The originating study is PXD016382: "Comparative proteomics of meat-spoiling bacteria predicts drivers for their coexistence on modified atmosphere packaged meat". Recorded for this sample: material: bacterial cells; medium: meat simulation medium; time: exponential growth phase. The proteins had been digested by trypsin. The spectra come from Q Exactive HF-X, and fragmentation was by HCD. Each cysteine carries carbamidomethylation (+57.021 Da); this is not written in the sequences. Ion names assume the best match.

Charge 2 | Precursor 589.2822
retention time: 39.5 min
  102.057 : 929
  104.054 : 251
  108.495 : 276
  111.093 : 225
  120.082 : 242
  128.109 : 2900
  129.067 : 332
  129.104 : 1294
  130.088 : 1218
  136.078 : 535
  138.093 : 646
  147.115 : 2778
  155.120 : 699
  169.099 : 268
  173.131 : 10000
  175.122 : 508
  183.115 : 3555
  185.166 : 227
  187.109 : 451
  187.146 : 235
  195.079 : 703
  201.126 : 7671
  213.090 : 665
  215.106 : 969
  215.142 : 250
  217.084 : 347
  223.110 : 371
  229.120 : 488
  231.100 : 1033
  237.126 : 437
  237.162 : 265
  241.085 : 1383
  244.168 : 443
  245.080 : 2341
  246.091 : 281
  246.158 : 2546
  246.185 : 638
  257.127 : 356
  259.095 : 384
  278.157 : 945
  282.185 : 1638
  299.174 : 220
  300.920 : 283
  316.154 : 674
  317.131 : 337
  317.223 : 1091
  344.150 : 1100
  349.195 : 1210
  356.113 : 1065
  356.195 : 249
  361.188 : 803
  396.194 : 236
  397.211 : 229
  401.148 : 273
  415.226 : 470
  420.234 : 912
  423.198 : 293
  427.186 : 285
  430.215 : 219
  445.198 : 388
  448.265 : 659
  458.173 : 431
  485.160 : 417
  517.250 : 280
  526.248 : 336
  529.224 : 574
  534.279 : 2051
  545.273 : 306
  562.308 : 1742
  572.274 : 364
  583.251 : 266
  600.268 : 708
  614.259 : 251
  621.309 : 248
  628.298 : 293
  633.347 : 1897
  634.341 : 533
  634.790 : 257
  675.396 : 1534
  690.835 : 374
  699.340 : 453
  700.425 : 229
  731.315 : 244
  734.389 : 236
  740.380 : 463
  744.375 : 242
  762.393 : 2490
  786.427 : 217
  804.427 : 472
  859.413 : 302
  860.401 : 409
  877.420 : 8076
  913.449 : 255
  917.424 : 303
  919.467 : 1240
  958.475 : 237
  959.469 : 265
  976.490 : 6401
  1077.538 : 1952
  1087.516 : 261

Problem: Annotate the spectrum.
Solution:
147.115 → y1 +K
246.185 → y2 +V
317.223 → y3 +A
448.265 → y4 +M
562.308 → y5 +N
675.396 → y6 +L
919.467 → y8 +DE
259.095 → b2 +EE
129.104 → y1-H2O
130.088 → y1-NH3
786.427 → y7-H2O
241.085 → b2-H2O
356.113 → b3-H2O
485.160 → b4-H2O
102.057 → a1
231.100 → a2
104.054 → imm. M

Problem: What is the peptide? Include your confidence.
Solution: EEDELNMAVK
P(correct): 99%
Likely co-fragmented peptide: VTVDEVNAAMK/2 at m/z 588.81, with b2 201.126, y2 278.157, y3 349.195, b4 415.226, y4 420.234, y5 534.279, y6 633.347, y7 762.393, y8 877.420, y9 976.490, y10 1077.538